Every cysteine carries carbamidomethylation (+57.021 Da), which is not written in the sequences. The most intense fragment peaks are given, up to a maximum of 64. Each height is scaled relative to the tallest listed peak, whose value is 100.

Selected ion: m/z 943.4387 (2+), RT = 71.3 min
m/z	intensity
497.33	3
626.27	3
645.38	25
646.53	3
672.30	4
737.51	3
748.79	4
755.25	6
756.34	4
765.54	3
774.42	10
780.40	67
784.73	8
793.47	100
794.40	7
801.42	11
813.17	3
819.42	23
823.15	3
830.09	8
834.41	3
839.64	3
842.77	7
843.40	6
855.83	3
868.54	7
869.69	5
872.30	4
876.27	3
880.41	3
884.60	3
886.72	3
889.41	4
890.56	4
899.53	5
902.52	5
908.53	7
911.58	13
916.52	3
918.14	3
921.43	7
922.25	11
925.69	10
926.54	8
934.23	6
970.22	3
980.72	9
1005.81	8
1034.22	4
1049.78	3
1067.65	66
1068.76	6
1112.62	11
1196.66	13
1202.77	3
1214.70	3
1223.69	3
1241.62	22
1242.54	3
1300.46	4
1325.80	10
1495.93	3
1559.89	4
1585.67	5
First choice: M[Oxidation]AGDGLEEPPVEPGMNVK, probability 0.99
Elemental formula: C79H128N20O29S2
Calculated mass: 1884.8598 Da
Precursor error: +1.6 ppm
Bond coverage: 7 of 17
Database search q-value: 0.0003
Species: Staphylococcus aureus
Measured neutral mass: 1884.863 Da
Fragment matches:
645.38 y(6)
646.53 y(6) isotope
672.30 b(7)-H2O
774.42 y(7)
801.42 b(8)-H2O
819.42 b(8)
916.52 b(9)
1067.65 y(10)
1068.76 y(10) isotope
1112.62 b(11)
1196.66 y(11)
1223.69 b(12)-H2O
1241.62 b(12)
1242.54 b(12) isotope
1325.80 y(12)
1495.93 y(14)

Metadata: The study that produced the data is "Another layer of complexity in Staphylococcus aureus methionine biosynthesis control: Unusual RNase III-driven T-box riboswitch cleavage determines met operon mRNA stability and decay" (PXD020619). Taxon: Staphylococcus aureus subsp. aureus str. Newman. Recorded for this sample: strain: Newman; material: cells; medium: chemically defined medium without methionine; treatment: methionine addition after methionine deprivation; dose: 10 mM methionine; time: 60 min after methionine addition; method: Orbitrap Elite, label-free. The enzyme used for digestion was trypsin. MS2 fragmentation method: CID. MS2 resolution: low (0.5 m/z tolerance).